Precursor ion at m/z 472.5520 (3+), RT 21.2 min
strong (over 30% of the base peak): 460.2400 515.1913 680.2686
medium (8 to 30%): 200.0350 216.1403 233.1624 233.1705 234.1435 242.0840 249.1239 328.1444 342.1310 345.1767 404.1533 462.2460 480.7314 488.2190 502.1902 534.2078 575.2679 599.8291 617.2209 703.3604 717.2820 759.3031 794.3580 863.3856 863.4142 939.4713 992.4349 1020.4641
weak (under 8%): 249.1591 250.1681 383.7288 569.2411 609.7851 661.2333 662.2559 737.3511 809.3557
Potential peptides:
1. YLFEC[+57.0215]KDPESK (near certain, 99%)
Modifications: carbamidomethylation on C5; Molecular formula: C63H94N14O21S; Precursor error: -6.8 ppm; From protein: Metal-binding protein ZinT (zinT, P76344); Location: 147-157
Interpreted peaks: y_2 at 234.1435; a_2 at 249.1591; int(DPE) at 342.1310; y_3-18 at 345.1767; y_4 at 460.2400; y_5 at 575.2679; y_6 at 703.3604; y_7 at 863.3856; y_8 at 992.4349

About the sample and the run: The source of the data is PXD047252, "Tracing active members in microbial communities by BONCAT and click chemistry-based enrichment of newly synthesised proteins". Species in the dataset: Saccharomyces cerevisiae and Escherichia coli str. K-12 substr. W3110. Ball-mill lysis, acetone or methanol/chloroform protein extraction, click-chemistry biotin tagging, enrichment on amino acid-blocked streptavidin beads with DTT elution, FASP tryptic digestion; nanoLC timsTOF Pro in PASEF mode. Sample conditions: extract: newly synthesised protein eluate (amino acid-blocked streptavidin beads). Enzymatic digestion was performed using trypsin. Instrument used: Bruker Daltonics timsTOF series.